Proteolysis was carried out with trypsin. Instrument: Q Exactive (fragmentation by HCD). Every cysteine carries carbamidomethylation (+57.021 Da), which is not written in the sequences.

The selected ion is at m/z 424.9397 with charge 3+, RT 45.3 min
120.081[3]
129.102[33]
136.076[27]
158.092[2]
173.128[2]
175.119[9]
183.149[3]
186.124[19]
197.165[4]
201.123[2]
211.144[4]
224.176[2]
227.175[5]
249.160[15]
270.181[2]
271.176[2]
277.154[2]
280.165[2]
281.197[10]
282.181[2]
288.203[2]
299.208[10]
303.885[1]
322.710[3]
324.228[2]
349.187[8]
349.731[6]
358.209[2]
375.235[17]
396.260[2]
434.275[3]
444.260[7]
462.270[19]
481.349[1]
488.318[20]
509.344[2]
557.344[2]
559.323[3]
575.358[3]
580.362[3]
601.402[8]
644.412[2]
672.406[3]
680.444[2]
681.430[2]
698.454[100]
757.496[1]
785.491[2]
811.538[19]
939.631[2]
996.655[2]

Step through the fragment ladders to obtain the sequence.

With m/z 424.9397 and charge 3+, the precursor has a neutral mass of 1271.797 Da.

The y series goes from the C-terminus, and its starting value is water plus a proton (19.018):
y1 175.119: +156.101 = R
y2 288.203: +113.084 = L/I
y3 375.235: +87.032 = S
y4 488.318: +113.083 = L/I
y5 601.402: +113.084 = L/I
y6 698.454: +97.052 = P
y7 811.538: +113.084 = L/I
y8 939.631: +128.093 = K
y9 996.655: +57.024 = G
From the final y ion to the full peptide (MH+): 276.15 = possibly L/I + Y (order not shown)

b ions read from the N-terminal end; the starting point is a proton (1.007):
b2 277.154: +276.147 = possibly L/I + Y (order not shown)
b4 462.270: +185.116 = possibly G + K (order not shown)
b5 575.358: +113.088 = L/I
b6 672.406: +97.048 = P
b7 785.491: +113.085 = L/I

These steps get as far as [276.147 Da]GKLPLLSLR, leaving the gaps open. Any L could be I.

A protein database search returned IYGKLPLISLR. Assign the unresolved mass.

IY weighs 276.147, for the gap of 276.147.
Peptide mass: 1271.797 Da (calculated).

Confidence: very high
Fragment assignments:
698.454	y6
136.076	Y immonium
488.318	y4
186.124	int GK
811.538	y7
462.270	b4
375.235	y3
249.160	a2
299.208	int GKL
175.119	y1
601.402	y5
349.187	int YGK
444.260	b4-H2O
349.731	y6^2+
227.175	int LI
211.144	int LP
183.149	int LP-CO
672.406	b6
580.362	y10^2+
434.275	a4
575.358	b5
785.491	b7
681.430	y6-NH3
996.655	y9
644.412	a6
173.128	int IS-CO
358.209	y3-NH3
939.631	y8
680.444	y6-H2O
396.260	int GKLP
201.123	int IS
277.154	b2
158.092	y1-NH3
557.344	b5-H2O
288.203	y2
324.228	int LPL
271.176	y2-NH3
757.496	a7